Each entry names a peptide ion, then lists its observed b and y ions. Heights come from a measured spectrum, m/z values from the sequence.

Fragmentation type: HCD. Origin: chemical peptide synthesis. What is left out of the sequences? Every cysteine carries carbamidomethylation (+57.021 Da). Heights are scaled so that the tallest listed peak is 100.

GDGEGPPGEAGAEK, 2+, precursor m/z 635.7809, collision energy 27
147.113 | 10 y1
173.056 | 10 b2
230.077 | 17 b3
276.155 | 8 y2
347.193 | 4 y3
359.120 | 56 b4
379.688 | 2 y8²⁺
404.214 | 14 y4
416.141 | 36 b5
428.214 | 53 y9²⁺
456.725 | 18 y10²⁺
475.251 | 19 y5
513.194 | 6 b6
521.246 | 10 y11²⁺
549.757 | 13 y12²⁺
604.294 | 7 y6
607.270 | 10 y13²⁺
610.247 | 5 b7
661.315 | 18 y7
667.268 | 1 b8
758.368 | 44 y8
796.311 | 5 b9
855.421 | 96 y9
867.348 | 4 b10
912.442 | 100 y10
924.369 | 1 b11
995.406 | 3 b12
1041.485 | 8 y11
1098.506 | 5 y12
1124.449 | 5 b13

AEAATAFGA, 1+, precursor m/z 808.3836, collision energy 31
147.076 | 5 y2
201.087 | 48 b2
272.124 | 100 b3
294.145 | 34 y3
343.161 | 34 b4
365.182 | 4 y4
444.209 | 36 b5
466.230 | 4 y5
515.246 | 28 b6
662.314 | 4 b7
719.336 | 1 b8

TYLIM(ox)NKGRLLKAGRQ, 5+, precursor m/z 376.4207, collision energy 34
147.076 | 37 y1
265.118 | 11 b2
280.169 | 10 y5²⁺
303.178 | 12 y2
360.199 | 34 y3
376.244 | 13 y10³⁺
414.258 | 15 y11³⁺
431.236 | 71 y4
463.270 | 28 y12³⁺
499.815 | 70 y9²⁺
500.965 | 13 y13³⁺
559.331 | 34 y5
563.862 | 38 y10²⁺
620.883 | 100 y11²⁺
672.415 | 9 y6
694.401 | 33 y12²⁺

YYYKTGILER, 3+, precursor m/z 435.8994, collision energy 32
175.119 | 19 y1
209.126 | 2 y3²⁺
265.668 | 1 y4²⁺
304.162 | 11 y2
327.134 | 7 b2
408.751 | 20 y7²⁺
417.246 | 29 y3
490.197 | 1 b3
490.282 | 9 y8²⁺
530.330 | 6 y4
571.814 | 6 y9²⁺
587.351 | 39 y5
688.399 | 100 y6
776.361 | 1 b6
816.494 | 24 y7
889.445 | 1 b7
979.557 | 3 y8

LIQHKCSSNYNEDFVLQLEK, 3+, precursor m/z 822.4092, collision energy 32
147.113 | 40 y1
227.175 | 41 b2
276.155 | 30 y2
355.234 | 29 b3
389.239 | 52 y3
492.293 | 18 b4
517.298 | 50 y4
534.766 | 23 b9²⁺
616.298 | 27 b10²⁺
620.388 | 7 b5
630.382 | 100 y5
673.320 | 21 b11²⁺
729.451 | 50 y6
737.841 | 5 b12²⁺
780.419 | 13 b6
795.354 | 39 b13²⁺
867.451 | 5 b7
868.888 | 15 b14²⁺
876.519 | 58 y7
918.423 | 8 b15²⁺
954.483 | 6 b8
987.467 | 6 y16²⁺
991.546 | 69 y8
1055.997 | 8 y17²⁺
1068.526 | 22 b9
1120.589 | 50 y9
1234.631 | 43 y10
1397.695 | 5 y11

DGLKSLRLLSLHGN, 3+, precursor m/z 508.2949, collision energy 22
133.061 | 20 y1
173.056 | 28 b2
190.082 | 56 y2
327.141 | 15 y3
385.730 | 7 b7²⁺
498.814 | 9 b9²⁺
527.257 | 9 y5
555.325 | 56 y10²⁺
598.872 | 30 b11²⁺
619.372 | 47 y11²⁺
667.401 | 100 b12²⁺
695.912 | 26 b13²⁺

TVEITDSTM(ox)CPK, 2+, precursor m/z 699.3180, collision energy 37
147.113 | 6 y1
201.123 | 100 b2
244.166 | 28 y2
330.166 | 49 b3
404.196 | 28 y3
443.250 | 2 b4
478.197 | 1 y8²⁺
551.232 | 11 y4
652.279 | 11 y5
739.311 | 23 y6
854.338 | 17 y7
955.386 | 33 y8
1068.470 | 9 y9
1197.513 | 9 y10

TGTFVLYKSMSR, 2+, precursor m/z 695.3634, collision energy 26
175.119 | 4 y1
260.124 | 12 b3
262.151 | 3 y2
393.191 | 5 y3
407.193 | 15 b4
480.223 | 36 y4
492.271 | 8 y8²⁺
506.261 | 25 b5
565.805 | 35 y9²⁺
608.308 | 38 b11²⁺
608.318 | 38 y5
616.329 | 19 y10²⁺
619.345 | 13 b6
644.840 | 20 y11²⁺
771.382 | 74 y6
782.408 | 5 b7
884.466 | 100 y7
983.534 | 44 y8
1130.603 | 12 y9

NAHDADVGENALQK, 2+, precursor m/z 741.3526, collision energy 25
147.113 | 7 y1
186.087 | 1 b2
275.171 | 6 y2
323.146 | 13 b3
388.255 | 3 y3
438.173 | 8 b4
455.188 | 1 b9²⁺
459.293 | 2 y4
509.210 | 6 b5
512.210 | 2 b10²⁺
547.729 | 5 b11²⁺
573.336 | 3 y5
604.271 | 1 b12²⁺
624.237 | 10 b6
648.813 | 100 y12²⁺
668.300 | 1 b13²⁺
684.331 | 10 y13²⁺
702.378 | 2 y6
723.306 | 9 b7
759.400 | 14 y7
780.327 | 1 b8
858.468 | 9 y8
909.370 | 4 b9
973.495 | 7 y9
1023.413 | 2 b10
1044.532 | 11 y10
1094.450 | 5 b11
1159.559 | 19 y11
1207.534 | 6 b12
1296.618 | 2 y12
1335.592 | 5 b13

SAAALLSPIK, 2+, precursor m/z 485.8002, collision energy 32
147.113 | 16 y1
159.076 | 83 b2
230.114 | 77 b3
260.197 | 7 y2
301.151 | 33 b4
335.729 | 7 y6²⁺
357.250 | 100 y3
371.247 | 1 y7²⁺
406.766 | 1 y8²⁺
414.235 | 11 b5
444.282 | 73 y4
527.319 | 1 b6
557.366 | 62 y5
614.351 | 1 b7
670.450 | 59 y6
741.487 | 46 y7
812.524 | 46 y8
883.561 | 1 y9

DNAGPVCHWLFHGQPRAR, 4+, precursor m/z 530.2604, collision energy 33
175.119 | 19 y1
230.077 | 53 b2
301.114 | 9 b3
342.699 | 5 y6²⁺
411.228 | 17 y7²⁺
468.918 | 13 y11³⁺
484.762 | 26 y8²⁺
522.262 | 36 y12³⁺
541.304 | 42 y9²⁺
555.284 | 18 y13³⁺
587.635 | 100 y14³⁺
606.642 | 86 y15³⁺
630.322 | 36 y16³⁺
634.344 | 72 y10²⁺
668.336 | 5 y17³⁺
702.873 | 57 y11²⁺
782.889 | 78 y12²⁺
832.423 | 26 y13²⁺

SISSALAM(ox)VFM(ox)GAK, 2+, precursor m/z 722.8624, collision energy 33
147.113 | 23 y1
201.123 | 91 b2
218.150 | 4 y2
275.171 | 29 y3
288.155 | 27 b3
375.187 | 3 b4
408.193 | 3 y7²⁺
422.207 | 25 y4
443.712 | 7 y8²⁺
446.225 | 16 b5
500.254 | 10 y9²⁺
535.772 | 4 y10²⁺
559.309 | 3 b6
569.275 | 42 y5
579.288 | 1 y11²⁺
622.804 | 2 y12²⁺
630.346 | 2 b7
668.344 | 30 y6
777.381 | 2 b8
815.379 | 44 y7
886.416 | 100 y8
999.500 | 51 y9
1070.537 | 18 y10
1157.569 | 13 y11
1244.601 | 37 y12

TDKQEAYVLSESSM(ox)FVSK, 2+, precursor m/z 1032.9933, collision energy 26
234.145 | 37 y2
333.213 | 12 y3
473.235 | 34 b4
480.282 | 9 y4
602.278 | 48 b5
673.315 | 55 b6
801.381 | 39 y7
836.378 | 46 b7
924.956 | 29 y16²⁺
930.424 | 12 y8
935.447 | 69 b8
1017.456 | 79 y9
1048.531 | 38 b9
1130.540 | 100 y10
1229.608 | 45 y11
1392.672 | 37 y12
1463.709 | 14 y13